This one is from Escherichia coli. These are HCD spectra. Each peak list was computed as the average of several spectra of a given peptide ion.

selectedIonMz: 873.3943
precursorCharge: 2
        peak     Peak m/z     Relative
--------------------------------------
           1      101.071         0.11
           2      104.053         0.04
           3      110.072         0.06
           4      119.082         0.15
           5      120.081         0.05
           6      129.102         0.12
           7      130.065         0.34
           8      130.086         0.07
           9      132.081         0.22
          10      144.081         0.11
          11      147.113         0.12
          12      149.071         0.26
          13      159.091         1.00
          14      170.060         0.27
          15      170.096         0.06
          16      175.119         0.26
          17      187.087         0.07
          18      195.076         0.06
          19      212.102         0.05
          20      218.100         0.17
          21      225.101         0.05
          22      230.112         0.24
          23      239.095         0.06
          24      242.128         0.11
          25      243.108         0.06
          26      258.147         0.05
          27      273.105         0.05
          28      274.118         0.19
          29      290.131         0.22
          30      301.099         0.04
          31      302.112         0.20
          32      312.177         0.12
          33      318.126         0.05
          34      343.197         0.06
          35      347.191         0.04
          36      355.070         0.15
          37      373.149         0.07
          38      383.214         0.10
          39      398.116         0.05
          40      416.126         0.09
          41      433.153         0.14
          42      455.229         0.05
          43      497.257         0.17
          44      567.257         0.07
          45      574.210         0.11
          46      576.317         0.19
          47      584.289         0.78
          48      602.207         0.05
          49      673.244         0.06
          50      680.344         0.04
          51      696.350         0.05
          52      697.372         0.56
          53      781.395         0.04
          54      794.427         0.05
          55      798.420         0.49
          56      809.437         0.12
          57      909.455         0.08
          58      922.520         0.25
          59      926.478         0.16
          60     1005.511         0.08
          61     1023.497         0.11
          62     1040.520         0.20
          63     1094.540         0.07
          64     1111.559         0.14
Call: WMDW[Oxidation]ANQTLSNAHR (99%)
Chemical formula: C75H108N24O23S
Monoisotopic mass: 1744.7740 Da
Intensity explained: 59%
Taxon: Escherichia coli
Ion assignments: {"101.071": "imm Q", "104.053": "imm M", "110.072": "imm H", "159.091": "imm W", "175.119": "y1", "212.102": "QT-H2O internal", "230.112": "QT internal", "243.108": "NQ internal", "274.118": "W[Oxidation]A internal", "290.131": "a2", "312.177": "y2", "318.126": "b2", "343.197": "QTL internal", "383.214": "y3", "433.153": "b3", "455.229": "y8-NH3²⁺", "497.257": "y4", "567.257": "y5-NH3", "584.289": "y5", "680.344": "y6-NH3", "697.372": "y6", "781.395": "y7-NH3", "798.420": "y7", "909.455": "y8-NH3", "926.478": "y8", "1023.497": "y9-NH3", "1040.520": "y9", "1094.540": "y10-NH3", "1111.559": "y10"}